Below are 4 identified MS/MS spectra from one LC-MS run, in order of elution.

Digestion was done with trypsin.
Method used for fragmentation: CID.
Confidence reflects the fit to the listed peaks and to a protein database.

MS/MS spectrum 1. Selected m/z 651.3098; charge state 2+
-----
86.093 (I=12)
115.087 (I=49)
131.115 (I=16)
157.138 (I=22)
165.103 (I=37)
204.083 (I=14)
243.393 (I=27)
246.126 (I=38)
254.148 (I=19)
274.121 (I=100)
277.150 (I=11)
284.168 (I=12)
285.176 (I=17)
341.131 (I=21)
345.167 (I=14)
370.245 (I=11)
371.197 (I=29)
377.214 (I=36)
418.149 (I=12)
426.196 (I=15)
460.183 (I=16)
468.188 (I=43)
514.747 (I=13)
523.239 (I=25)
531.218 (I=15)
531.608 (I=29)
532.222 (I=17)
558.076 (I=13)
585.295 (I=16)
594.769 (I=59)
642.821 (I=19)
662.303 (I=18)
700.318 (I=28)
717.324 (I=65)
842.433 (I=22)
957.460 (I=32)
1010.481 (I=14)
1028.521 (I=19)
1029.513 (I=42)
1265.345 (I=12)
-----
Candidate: APKM(+15.99)ESGVDSHK (probable, 90%)
Cleavages seen: 3 of 11; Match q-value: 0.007; Order not shown by the fragments: A1-G7, V8-D9, H11-K12
Marked peaks:
y2 284.168
y3 371.197
y5 585.295
b7 717.324

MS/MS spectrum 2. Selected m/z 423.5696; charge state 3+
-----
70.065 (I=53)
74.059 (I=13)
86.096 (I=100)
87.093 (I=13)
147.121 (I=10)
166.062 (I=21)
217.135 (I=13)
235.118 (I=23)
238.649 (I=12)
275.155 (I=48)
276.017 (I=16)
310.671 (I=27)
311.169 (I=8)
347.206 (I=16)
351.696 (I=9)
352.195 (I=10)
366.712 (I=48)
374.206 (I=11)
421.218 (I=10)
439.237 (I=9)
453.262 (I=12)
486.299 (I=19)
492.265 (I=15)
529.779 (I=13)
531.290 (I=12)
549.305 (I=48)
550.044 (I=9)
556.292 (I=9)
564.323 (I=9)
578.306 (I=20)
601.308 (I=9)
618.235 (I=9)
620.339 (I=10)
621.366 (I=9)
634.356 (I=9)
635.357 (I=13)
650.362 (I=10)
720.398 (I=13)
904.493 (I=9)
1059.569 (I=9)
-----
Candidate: IPHTVTAPTFGK (probable, 90%)
Cleavages seen: 5 of 11; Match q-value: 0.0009; Order not shown by the fragments: H3-T6, P8-G11
Marked peaks:
Imm-P 70.065
y1²⁺ 74.059
Imm-L/I 86.096
internal-PH 235.118
y5²⁺ 275.155
y6²⁺ 310.671
b7-H2O²⁺ 351.696
y7-H2O²⁺ 352.195
y10²⁺ 529.779
y5-H2O 531.290
y5 549.305
y11²⁺ 578.306
y6 620.339
b7 720.398

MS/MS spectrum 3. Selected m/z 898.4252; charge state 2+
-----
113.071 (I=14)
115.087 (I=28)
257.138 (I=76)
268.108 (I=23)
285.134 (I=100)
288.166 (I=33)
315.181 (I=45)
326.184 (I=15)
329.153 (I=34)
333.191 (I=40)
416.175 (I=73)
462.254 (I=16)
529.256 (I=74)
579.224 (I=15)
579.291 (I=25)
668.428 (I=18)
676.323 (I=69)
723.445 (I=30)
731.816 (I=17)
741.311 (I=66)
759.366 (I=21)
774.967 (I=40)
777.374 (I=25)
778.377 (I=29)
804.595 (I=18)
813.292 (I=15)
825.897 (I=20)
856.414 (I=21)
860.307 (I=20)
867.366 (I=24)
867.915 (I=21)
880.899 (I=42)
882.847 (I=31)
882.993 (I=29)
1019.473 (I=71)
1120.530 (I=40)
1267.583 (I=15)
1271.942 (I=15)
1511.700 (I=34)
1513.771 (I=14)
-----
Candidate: FHMLFTPSEQSSAWK (probable, 90%)
Cleavages seen: 6 of 14; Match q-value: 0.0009; Order not shown by the fragments: F1-H2, P7-A13, W14-K15
Marked peaks:
a2 257.138
b2 285.134
y2-H2O 315.181
y2 333.191
b3 416.175
b4 529.256
b5 676.323
b6-H2O 759.366
b6 777.374
b7-H2O 856.414
y9 1019.473
y10 1120.530
y11 1267.583
y13 1511.700

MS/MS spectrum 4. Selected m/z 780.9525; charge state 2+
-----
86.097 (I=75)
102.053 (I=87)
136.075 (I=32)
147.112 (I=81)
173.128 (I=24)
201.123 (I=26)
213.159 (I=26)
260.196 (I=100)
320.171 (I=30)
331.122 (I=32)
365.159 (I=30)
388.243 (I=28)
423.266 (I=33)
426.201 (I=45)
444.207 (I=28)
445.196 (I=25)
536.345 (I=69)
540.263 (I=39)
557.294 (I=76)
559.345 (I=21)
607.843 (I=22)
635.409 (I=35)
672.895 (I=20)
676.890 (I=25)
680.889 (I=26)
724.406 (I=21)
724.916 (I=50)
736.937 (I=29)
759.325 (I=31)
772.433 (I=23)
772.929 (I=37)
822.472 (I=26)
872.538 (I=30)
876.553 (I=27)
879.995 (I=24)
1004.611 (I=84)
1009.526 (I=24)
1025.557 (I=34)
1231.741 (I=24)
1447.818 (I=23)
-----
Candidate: LSENLQQLVLYIK (secure, 99%)
Cleavages seen: 11 of 12; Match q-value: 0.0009; Order not shown by the fragments: Q7-L8
Marked peaks:
Imm-L/I 86.097
Imm-E 102.053
Imm-Y 136.075
y1 147.112
a2 173.128
b2 201.123
internal-LV 213.159
y2 260.196
internal-SEN 331.122
y3 423.266
b4-H2O 426.201
b4 444.207
y4 536.345
b5-NH3 540.263
b5 557.294
y9²⁺ 559.345
y5 635.409
y11²⁺ 680.889
y12²⁺ 724.406
precursor-NH3²⁺ 772.433
precursor-NH3²⁺ iso1 772.929
y7 876.553
y8 1004.611
b9 1025.557
y10 1231.741
y12 1447.818